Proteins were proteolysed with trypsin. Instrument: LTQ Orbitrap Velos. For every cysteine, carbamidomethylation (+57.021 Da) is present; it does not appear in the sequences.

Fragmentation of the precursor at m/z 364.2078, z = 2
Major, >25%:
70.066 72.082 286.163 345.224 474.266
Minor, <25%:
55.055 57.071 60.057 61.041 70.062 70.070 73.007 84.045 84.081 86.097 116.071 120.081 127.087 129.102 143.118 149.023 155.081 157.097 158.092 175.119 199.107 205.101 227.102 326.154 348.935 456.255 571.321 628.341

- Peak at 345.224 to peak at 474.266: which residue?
  The peaks are 129.042 apart, matching glutamate (E) with residue mass 129.043.

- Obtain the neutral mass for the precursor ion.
  Neutral mass: 726.401 Da; formula: (m/z − 1.00728) × 2.

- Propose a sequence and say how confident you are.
  VGPEGLR (0.99)

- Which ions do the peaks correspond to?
  70.066 immonium P; 72.082 immonium V; 84.045 immonium E-H2O; 86.097 immonium L/I; 127.087 int(GP-CO); 129.102 a2; 155.081 int(GP); 157.097 b2; 158.092 y1-NH3; 175.119 y1; 199.107 int(PE-CO); 227.102 int(PE); 286.163 y5++; 345.224 y3; 456.255 y4-H2O; 474.266 y4; 571.321 y5; 628.341 y6

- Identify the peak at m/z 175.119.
  The peak at m/z 175.119 is the ion y1, which here means the last residue (R), charge 1+.

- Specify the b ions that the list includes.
  b2.

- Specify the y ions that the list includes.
  y1, y3, y4, y5 and y6.

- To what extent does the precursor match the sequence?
  Calc. m/z 364.2085, error -1.9 ppm.